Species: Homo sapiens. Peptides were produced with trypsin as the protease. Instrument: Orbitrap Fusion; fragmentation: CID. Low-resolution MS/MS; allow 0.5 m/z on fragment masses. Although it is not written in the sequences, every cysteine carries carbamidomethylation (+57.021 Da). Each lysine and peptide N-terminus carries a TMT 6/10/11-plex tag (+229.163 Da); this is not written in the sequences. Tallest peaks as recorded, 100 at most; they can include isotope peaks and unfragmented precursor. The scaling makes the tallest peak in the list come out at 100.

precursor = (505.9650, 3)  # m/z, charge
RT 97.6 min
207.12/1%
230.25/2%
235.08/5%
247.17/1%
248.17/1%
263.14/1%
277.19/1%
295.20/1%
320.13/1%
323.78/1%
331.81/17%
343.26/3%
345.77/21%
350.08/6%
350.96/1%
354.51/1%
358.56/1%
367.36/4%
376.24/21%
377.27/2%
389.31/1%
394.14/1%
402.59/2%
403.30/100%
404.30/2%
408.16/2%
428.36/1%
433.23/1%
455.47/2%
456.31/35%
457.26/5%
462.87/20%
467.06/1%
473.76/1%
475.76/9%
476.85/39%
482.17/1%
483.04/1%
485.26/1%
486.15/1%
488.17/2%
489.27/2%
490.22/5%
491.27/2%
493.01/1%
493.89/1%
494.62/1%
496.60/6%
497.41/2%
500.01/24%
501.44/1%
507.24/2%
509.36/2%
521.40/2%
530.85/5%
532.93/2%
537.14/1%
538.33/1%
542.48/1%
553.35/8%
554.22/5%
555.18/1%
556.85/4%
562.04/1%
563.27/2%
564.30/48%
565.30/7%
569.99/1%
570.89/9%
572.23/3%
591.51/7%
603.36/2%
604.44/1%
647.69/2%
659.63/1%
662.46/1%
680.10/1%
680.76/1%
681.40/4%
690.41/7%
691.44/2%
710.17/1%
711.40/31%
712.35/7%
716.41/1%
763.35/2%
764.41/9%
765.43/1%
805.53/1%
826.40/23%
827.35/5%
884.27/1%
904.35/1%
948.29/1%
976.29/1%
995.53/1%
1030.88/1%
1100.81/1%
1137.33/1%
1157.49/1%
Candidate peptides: {"LIPHDFGMK": "secure"}
Modifications: only the fixed ones
Elemental formula: C65[13C]8H116N14[15N]2O16S
Theoretical neutral mass: 1514.8685 Da
Mass error: +3.1 ppm
Matched intensity: 69%
Backbone bonds with an ion: 7 of 8
Precursor neutral mass: 1514.873 Da
Cleavage: one end was not made by the enzyme
Ions assigned:
  376.24 y1
  564.30 y3
  711.40 y4
  826.40 y5
  530.85 y7++
  343.26 b1
  456.31 b2
  553.35 b3
  690.41 b4
  345.77 b4++
  403.30 b5++
  476.85 b6++
  570.89 b8++
  490.22 y2-NH3
  500.01 precursor-H2O+++
  377.27 y1 M+1
  457.26 b2 M+1
  565.30 y3 M+1
  691.44 b4 M+1
  712.35 y4 M+1
  827.35 y5 M+1